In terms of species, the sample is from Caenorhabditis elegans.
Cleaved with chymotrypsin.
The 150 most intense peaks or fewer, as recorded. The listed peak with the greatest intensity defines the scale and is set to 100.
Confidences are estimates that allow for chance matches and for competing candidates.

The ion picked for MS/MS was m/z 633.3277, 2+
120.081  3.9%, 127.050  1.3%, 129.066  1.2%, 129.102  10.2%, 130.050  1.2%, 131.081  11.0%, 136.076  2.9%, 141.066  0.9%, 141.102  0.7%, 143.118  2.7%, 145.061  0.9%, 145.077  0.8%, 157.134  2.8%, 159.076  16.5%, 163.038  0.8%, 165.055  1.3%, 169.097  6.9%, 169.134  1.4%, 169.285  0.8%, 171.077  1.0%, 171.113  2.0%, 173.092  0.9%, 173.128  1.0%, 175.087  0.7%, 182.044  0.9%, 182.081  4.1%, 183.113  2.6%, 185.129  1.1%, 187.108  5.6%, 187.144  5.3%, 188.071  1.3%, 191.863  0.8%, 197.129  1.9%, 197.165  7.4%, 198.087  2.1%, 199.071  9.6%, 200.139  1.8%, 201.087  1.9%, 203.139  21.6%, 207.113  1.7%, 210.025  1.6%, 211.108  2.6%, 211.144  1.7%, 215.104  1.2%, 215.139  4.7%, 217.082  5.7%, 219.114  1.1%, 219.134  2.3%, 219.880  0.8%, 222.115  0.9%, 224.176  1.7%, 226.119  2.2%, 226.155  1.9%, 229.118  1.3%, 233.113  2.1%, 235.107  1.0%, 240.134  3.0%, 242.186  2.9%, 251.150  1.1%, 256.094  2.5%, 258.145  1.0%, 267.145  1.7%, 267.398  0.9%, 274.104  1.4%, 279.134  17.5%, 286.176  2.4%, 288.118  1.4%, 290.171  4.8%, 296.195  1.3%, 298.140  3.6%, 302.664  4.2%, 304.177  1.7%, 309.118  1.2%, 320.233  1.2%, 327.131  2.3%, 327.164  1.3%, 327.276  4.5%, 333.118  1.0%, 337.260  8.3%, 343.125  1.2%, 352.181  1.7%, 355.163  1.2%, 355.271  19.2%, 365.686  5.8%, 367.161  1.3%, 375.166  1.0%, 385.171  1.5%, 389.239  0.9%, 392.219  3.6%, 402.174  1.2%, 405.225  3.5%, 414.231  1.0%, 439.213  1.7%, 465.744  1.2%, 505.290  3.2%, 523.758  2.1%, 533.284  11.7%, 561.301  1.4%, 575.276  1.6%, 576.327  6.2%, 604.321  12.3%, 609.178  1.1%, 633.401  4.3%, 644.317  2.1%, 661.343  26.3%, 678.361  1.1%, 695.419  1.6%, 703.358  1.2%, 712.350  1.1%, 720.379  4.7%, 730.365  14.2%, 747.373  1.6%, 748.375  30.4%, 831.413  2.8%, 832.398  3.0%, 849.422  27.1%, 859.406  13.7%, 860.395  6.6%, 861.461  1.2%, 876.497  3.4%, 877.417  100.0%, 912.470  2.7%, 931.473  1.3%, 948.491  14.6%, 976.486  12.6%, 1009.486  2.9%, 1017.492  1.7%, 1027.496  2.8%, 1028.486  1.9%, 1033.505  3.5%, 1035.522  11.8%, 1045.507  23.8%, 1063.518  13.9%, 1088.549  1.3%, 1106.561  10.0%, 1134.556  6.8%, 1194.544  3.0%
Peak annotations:
120.081 immonium F
127.050 int. GS-H2O
129.066 int. AG
131.081 int. SA-CO
141.066 int. SA-H2O
145.061 int. GS
159.076 int. SA
169.097 int. VS-H2O
185.129 y2-H2O
187.108 int. VS
199.071 int. SE-H2O
203.139 y2
211.108 int. EV-H2O
217.082 int. SE
229.118 int. EV
240.134 int. VSA-H2O
256.094 int. GSE-H2O
258.145 int. VSA
274.104 int. GSE
290.171 y3
304.177 b2
365.686 b7-H2O^2
389.239 y4
405.225 b3
439.213 b8^2
505.290 a4
533.284 b4
576.327 a5
604.321 b5
644.317 b6-NH3
661.343 b6
720.379 a7
730.365 b7-H2O
748.375 b7
849.422 a8
859.406 b8-H2O
860.395 b8-NH3
877.417 b8
948.491 a9
976.486 b9
1035.522 a10
1045.507 b10-H2O
1063.518 b10
1106.561 a11
1134.556 b11
Interpretation: RFTQAGSEVSAL (prob. 0.99)
Mods: none
Monoisotopic mass: 1264.6412 Da
Source protein: ATP synthase subunit beta, mitochondrial (atp-2, P46561)
Protein positions: 319-330
Taxon: Caenorhabditis elegans
Neutral mass: 1264.641 Da
Order not shown by the fragments: R1-F2